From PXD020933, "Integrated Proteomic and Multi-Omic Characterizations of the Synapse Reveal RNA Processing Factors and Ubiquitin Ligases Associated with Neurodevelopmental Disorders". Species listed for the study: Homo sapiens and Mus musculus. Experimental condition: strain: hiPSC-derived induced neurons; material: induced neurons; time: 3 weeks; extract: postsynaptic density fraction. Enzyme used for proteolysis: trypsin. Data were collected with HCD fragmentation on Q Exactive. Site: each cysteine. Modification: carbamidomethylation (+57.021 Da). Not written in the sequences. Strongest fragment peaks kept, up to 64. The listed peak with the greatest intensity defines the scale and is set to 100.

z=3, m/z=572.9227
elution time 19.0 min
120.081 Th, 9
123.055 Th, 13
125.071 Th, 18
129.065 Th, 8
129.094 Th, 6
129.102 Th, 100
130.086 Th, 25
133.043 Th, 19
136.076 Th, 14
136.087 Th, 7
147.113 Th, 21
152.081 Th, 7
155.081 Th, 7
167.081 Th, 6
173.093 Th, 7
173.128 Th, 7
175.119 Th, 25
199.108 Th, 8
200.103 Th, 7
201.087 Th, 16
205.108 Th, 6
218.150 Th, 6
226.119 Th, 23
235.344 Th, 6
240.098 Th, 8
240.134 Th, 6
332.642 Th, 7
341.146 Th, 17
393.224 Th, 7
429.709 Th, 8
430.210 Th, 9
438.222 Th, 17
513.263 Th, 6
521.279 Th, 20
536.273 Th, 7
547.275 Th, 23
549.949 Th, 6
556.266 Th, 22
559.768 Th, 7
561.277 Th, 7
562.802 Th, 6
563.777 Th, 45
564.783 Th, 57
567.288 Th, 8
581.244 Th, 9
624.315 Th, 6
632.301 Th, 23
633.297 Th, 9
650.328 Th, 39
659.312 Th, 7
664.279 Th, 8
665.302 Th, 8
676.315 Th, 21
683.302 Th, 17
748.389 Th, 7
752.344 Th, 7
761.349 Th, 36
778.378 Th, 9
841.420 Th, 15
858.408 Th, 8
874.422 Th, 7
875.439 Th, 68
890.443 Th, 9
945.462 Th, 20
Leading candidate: NNHSQTCPQEQAFR (99%)
Modified residues: only the fixed ones
Calculated monoisotopic mass: 1715.7434 Da
Explained intensity: 32%
Neutral mass: 1715.746 Da
Assigned peaks:
Imm-F: 120.081
Imm-C(cam): 133.043
y1: 175.119
b6-H2O++: 332.642
y3: 393.224
y7-NH3++: 429.709
y7++: 438.222
y4: 521.279
b5: 581.244
y5-NH3: 633.297
y5: 650.328
b6-H2O: 664.279
y11++: 676.315
y6-NH3: 761.349
y6: 778.378
y7-NH3: 858.408
y7: 875.439